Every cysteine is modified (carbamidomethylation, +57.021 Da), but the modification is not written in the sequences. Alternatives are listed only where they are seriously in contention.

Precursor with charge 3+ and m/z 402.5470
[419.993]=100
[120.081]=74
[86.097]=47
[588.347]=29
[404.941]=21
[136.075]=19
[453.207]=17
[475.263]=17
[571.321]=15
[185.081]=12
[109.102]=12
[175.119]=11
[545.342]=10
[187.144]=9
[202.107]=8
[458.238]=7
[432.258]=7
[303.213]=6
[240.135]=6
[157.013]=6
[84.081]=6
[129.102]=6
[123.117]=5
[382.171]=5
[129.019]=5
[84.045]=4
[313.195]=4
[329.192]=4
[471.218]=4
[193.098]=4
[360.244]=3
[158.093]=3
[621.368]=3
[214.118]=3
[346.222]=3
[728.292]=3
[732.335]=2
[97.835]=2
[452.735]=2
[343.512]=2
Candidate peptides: {"EGVNAFLEK[+43.0058]R": "90%"}
Modified residues: carbamylation on K9; Chemical formula: C52H84N16O17; Calculated mass: 1204.6200 Da; Backbone bonds with an ion: 5 of 9; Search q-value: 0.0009; Residues whose order the peaks leave open: E1-A5
Fragment ions: 175.119 (y1), 346.222 (y2), 475.263 (y3), 588.347 (y4), 471.218 (b5), 158.093 (y1-NH3), 329.192 (y2-NH3), 458.238 (y3-NH3), 571.321 (y4-NH3), 382.171 (b4-H2O), 453.207 (b5-H2O), 214.118 (internal-VN), 84.045 (E-H2O immonium), 86.097 (L/I immonium), 120.081 (F immonium)

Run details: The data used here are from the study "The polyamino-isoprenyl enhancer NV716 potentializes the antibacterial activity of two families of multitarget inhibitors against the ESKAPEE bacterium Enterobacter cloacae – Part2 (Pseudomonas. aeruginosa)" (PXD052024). Sample organism: Pseudomonas aeruginosa BWHPSA046. Conditions of this sample: strain: PAO1; material: total cell lysate; extract: streptavidin enrichment of desthiobiotin-clicked proteins. Proteins were digested with trypsin. Acquisition instrument: Q Exactive Plus. Where isotope peaks gave a fragment's charge, it was converted to its singly charged m/z.